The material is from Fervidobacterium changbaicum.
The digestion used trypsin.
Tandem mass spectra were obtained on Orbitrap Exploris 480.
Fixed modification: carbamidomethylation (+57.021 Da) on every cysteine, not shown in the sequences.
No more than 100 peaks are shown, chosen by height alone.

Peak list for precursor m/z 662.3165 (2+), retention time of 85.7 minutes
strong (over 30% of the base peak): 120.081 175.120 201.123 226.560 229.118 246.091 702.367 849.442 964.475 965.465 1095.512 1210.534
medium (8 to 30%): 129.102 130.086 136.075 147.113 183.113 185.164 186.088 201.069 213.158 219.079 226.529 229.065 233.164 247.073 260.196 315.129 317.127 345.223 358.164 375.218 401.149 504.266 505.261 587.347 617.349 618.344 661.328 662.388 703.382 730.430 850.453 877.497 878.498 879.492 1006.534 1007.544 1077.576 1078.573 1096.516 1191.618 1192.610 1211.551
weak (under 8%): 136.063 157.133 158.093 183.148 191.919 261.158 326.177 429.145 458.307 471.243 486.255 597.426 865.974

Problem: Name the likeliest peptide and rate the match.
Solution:
1. LDMDFDEIGIR, almost certain

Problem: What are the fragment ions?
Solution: 120.08 = Imm-F, 158.09 = y(1)-NH3+, 175.12 = y(1)+, 201.12 = a(2)+, 229.12 = b(2)+, 345.22 = y(3)+, 458.31 = y(4)+, 587.35 = y(5)+, 702.37 = y(6)+, 849.44 = y(7)+, 964.48 = y(8)+, 1095.51 = y(9)+, 1096.52 = y(9)+ isotope, 1210.53 = y(10)+

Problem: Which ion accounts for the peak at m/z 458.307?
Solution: At m/z 458.307: y(4)+, corresponding to the last 4 residues (IGIR), charge 1+.

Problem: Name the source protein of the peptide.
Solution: DNA repair protein RecN (CBS1_03090, A0ABX5QR33), residues 64 to 74.

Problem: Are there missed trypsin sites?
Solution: The peptide contains none.